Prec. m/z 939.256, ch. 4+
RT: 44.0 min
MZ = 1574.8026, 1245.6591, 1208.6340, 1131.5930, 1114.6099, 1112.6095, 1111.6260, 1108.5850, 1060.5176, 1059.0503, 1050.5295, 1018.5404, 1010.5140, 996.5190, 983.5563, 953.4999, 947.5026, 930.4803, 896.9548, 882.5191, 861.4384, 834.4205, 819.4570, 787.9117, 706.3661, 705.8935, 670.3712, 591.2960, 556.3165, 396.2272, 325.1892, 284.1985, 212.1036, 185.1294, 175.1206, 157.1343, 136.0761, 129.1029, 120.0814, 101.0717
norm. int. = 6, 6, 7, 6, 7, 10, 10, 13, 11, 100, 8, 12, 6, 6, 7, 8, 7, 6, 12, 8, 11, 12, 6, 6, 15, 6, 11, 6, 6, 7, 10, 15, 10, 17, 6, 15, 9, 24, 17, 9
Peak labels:
mz,ion
175.1206,y1
591.2960,y5
834.4205,y7
947.5026,y8
1018.5404,y9
1245.6591,y11
1574.8026,y14
787.9117,y14++
861.4384,y15++
896.9548,y16++
953.4999,y17++
1010.5140,y18++
1059.0503,y19++
706.3661,y19+++
1108.5850,y20++
185.1294,b2
284.1985,b3
882.5191,b8
983.5563,b9
1111.6260,b10
556.3165,b10++
670.3712,b12++
705.8935,b13++
819.4570,b15++
930.4803,y8-NH3
1114.6099,y10-NH3
1050.5295,y19-NH3++
157.1343,a2
212.1036,internal-PN
325.1892,internal-QVP
396.2272,internal-AQVP
101.0717,imm. Q
120.0814,imm. F
Possible peptides:
* ALVMKPIETQLDAQVPNLAFAEENIAIKDDLMGR (good)
Monoisotopic mass: 3752.9481 Da | Intensity explained: 85% | Backbone bonds with an ion: 20 of 33 | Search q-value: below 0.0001 | Species: Nitratidesulfovibrio vulgaris | Neutral mass: 3752.995 Da

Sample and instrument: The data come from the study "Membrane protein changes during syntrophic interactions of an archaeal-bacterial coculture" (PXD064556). The study covers Nitratidesulfovibrio vulgaris str. Hildenborough and Methanococcus maripaludis S2. The proteins had been digested by trypsin. The instrument was Orbitrap Exploris 480, and the fragmentation method was HCD.